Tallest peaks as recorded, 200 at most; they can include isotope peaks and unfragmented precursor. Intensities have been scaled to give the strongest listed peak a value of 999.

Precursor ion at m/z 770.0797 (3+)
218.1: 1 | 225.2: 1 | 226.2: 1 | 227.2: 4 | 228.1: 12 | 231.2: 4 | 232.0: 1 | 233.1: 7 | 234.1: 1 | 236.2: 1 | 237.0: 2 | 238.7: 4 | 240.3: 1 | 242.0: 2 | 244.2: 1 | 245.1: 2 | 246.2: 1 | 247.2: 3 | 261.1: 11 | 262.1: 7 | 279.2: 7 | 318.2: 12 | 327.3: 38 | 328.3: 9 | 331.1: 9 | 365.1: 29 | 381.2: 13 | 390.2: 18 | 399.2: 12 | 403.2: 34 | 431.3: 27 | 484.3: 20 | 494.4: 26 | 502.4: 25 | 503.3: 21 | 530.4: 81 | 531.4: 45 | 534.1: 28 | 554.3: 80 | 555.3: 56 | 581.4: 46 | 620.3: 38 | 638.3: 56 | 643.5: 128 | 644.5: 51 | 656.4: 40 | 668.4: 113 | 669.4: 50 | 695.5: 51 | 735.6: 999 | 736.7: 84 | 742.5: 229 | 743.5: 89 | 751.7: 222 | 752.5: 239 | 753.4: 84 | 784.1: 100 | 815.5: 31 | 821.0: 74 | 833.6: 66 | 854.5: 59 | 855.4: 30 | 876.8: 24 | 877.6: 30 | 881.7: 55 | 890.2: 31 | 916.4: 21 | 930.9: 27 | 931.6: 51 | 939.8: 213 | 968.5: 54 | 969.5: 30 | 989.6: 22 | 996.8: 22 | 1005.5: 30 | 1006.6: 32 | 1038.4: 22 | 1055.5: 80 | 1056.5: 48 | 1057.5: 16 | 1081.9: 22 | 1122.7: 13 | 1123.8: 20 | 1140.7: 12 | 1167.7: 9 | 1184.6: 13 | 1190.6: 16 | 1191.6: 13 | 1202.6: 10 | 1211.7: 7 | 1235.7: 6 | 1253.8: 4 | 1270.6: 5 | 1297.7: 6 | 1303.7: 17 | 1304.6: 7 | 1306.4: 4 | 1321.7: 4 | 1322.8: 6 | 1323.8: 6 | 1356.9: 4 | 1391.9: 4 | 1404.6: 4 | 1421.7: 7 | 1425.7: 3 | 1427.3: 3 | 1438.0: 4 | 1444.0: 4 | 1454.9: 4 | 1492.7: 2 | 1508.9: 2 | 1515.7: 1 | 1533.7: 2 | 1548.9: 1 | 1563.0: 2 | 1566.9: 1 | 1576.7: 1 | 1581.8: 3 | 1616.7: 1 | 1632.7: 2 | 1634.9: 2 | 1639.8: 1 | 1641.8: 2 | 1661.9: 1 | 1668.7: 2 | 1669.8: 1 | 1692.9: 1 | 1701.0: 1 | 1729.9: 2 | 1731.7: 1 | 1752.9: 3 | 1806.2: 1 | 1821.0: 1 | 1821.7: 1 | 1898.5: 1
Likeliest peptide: GPYLVIVPLSTLSNWSSEFAK (99%)
Modified residues: none
Chemical formula: C109H166N24O31
Monoisotopic mass: 2307.2151 Da
Mass error: +0.9 ppm
Intensity explained: 58%
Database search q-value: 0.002
Order not fixed by the main ion series: G1-L4, L9-L12, F19-K21
Annotated peaks: 365.1 (y3) | 431.3 (b4) | 494.4 (y4) | 502.4 (a5) | 530.4 (b5) | 581.4 (y5) | 643.5 (b6) | 644.5 (b6 iso1) | 668.4 (y6) | 669.4 (y6 iso1) | 735.6 (y13^2) | 742.5 (b7) | 743.5 (b7 iso1) | 784.1 (y14^2) | 821.0 (b15^2) | 833.6 (y15^2) | 854.5 (y7) | 855.4 (y7 iso1) | 890.2 (y16^2) | 939.8 (y17^2) | 968.5 (y8) | 969.5 (y8 iso1) | 1038.4 (y9-NH3) | 1055.5 (y9) | 1056.5 (y9 iso1)

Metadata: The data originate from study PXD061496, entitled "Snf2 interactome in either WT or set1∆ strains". This sample is of Saccharomyces cerevisiae origin. Sample conditions: material: Snf2-GFP affinity purification; extract: GFP nanobody pull-down, in-gel trypsin digest. The peptides result from digestion with trypsin. The instrument used was Orbitrap Fusion. Fragments were measured at unit resolution, so match them within 0.5 m/z.